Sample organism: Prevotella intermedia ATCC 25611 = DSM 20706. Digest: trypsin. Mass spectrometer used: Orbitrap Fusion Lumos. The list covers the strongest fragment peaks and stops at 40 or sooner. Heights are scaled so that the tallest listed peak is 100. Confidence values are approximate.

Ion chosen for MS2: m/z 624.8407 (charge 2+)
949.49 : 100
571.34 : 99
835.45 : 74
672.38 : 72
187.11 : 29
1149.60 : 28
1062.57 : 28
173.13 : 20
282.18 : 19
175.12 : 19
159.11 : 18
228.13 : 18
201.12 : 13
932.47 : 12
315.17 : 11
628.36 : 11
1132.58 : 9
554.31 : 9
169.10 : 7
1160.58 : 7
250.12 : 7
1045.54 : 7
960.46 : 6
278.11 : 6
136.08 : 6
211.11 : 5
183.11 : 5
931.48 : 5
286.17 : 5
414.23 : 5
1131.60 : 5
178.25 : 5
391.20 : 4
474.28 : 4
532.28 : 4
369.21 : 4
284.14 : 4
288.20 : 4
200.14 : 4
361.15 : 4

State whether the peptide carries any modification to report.
No reportable modification.

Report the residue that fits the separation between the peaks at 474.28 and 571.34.
Peak-to-peak difference 97.06; matches proline (P), residue mass 97.05.

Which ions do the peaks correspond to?
175.12: y1, 288.20: y2, 474.28: y3, 571.34: y4, 672.38: y5, 835.45: y6, 949.49: y7, 1062.57: y8, 1149.60: y9, 187.11: b2, 414.23: b4, 554.31: y4-NH3, 931.48: y7-H2O, 932.47: y7-NH3, 1045.54: y8-NH3, 1131.60: y9-H2O, 1132.58: y9-NH3, 169.10: b2-H2O, 282.18: b3-H2O, 159.11: a2, 173.13: internal-SL-CO, 183.11: internal-SL-H2O, 200.14: internal-LN-CO, 201.12: internal-SL, 228.13: internal-LN, 250.12: internal-NY-CO, 278.11: internal-NY, 284.14: internal-PW, 315.17: internal-SLN, 391.20: internal-LNY, 136.08: Imm-Y

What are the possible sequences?
- VSLNYTPWLR, almost certain, 99%

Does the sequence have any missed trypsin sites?
It has none.

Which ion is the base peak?
Peak at m/z 949.49, assigned y7: the last 7 residues (NYTPWLR), charge 1+.

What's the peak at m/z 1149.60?
Identity of m/z 1149.60: y9 - the last 9 residues (SLNYTPWLR), charge 1+.

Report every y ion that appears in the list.
y1, y2, y3, y4, y5, y6, y7, y8 and y9.